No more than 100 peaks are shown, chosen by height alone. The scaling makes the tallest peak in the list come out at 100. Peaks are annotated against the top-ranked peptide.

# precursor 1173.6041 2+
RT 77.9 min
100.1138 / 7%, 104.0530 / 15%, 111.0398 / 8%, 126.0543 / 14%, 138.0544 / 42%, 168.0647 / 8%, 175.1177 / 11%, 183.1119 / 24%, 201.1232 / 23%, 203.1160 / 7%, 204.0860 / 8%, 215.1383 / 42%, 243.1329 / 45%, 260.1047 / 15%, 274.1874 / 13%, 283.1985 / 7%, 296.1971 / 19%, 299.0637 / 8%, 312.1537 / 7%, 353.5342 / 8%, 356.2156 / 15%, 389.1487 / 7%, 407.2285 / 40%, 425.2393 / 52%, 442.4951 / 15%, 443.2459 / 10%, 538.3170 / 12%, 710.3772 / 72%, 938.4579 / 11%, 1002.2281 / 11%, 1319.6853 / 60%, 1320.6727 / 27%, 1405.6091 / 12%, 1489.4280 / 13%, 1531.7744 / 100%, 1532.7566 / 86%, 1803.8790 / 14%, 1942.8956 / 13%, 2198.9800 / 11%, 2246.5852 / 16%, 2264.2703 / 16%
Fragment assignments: {"1531.7744": "y14", "710.3772": "y6", "1319.6853": "y12", "425.2393": "b4-H2O", "243.1329": "b2", "215.1383": "a2", "183.1119": "int. IS-H2O", "201.1232": "int. IS", "260.1047": "int. MQ", "104.0530": "imm. M", "356.2156": "b3", "274.1874": "y2", "538.3170": "b5-H2O", "175.1177": "y1", "443.2459": "b4"}
Possible sequences:
1) ELISIMQPDGPNLLDATTYVR: 0.90
Modifications: none
Molecular formula: C103H168N26O34S
Error: -0.0 ppm
Intensity explained: 54%
Bond coverage: 8 of 20
Protein: Ketosynthase family 3 (KS3) domain-containing protein (HMPREF9195_00727, A0AA87NND1)
Protein positions: 116-136
Precursor neutral mass: 2345.194 Da
Residues the ladder does not order: E1-L2, I5-Q7, P8-D9, G10-D15, A16-Y19

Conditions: The sample: material: cell pellet. Enzyme: trypsin. Spectra were acquired on Q Exactive.